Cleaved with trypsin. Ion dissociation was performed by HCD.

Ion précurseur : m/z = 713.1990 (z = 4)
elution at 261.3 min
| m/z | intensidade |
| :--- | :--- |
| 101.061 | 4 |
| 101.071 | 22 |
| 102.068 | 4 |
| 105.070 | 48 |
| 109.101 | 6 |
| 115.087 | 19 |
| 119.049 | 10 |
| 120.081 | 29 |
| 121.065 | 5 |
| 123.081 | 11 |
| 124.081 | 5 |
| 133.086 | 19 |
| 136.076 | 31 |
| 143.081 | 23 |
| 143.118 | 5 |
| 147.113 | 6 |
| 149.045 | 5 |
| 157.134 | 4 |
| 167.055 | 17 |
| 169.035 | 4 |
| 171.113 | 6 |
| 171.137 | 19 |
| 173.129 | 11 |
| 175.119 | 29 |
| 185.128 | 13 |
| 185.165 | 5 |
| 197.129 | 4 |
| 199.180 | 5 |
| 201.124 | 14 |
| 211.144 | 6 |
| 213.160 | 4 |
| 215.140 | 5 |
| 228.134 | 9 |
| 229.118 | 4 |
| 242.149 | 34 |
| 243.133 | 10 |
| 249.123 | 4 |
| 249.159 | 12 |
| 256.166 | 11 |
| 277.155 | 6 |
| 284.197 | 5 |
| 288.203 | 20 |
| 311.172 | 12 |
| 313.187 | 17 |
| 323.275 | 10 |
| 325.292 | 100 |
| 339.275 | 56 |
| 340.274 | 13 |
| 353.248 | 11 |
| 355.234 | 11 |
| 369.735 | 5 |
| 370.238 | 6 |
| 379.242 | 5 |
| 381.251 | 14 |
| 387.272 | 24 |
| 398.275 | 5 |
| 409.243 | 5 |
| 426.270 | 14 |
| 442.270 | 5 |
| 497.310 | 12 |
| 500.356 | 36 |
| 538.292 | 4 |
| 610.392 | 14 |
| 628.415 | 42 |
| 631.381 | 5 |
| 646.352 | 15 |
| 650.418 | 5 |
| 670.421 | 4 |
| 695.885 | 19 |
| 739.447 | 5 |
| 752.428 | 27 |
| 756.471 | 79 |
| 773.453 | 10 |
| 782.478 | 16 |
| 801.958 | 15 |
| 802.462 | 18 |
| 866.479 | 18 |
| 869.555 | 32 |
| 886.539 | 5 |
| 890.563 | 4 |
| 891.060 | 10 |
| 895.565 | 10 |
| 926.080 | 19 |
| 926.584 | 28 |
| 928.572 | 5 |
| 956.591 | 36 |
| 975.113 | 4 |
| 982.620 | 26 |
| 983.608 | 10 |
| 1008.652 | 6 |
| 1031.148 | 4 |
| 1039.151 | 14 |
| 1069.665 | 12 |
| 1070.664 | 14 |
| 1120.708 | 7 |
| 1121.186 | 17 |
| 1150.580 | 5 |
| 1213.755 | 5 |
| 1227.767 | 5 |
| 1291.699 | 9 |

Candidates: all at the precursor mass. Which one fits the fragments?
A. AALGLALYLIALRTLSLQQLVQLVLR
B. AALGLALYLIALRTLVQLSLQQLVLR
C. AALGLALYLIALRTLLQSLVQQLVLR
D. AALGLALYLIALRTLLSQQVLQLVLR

Select B (AALGLALYLIALRTLVQLSLQQLVLR).

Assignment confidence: 0.99
Explained peaks:
101.071  Q immonium
115.087  a2
136.076  Y immonium
143.081  b2
175.119  y1
242.149  internal ALG
256.166  b3
284.197  internal LGL
288.203  y2
313.187  b4
355.234  internal ALGL
387.272  y3
398.275  a5
426.270  b5
497.310  b6
500.356  y4
610.392  b7
628.415  y5
670.421  b13^2
739.447  y6-NH3
756.471  y6
773.453  b8
869.555  y7
886.539  b9
890.563  y15^2
891.060  b17^2
926.080  y16^2
926.584  y16^2 13C
956.591  y8
982.620  y17^2
1039.151  y18^2
1069.665  y9
1070.664  b11
1120.708  y19^2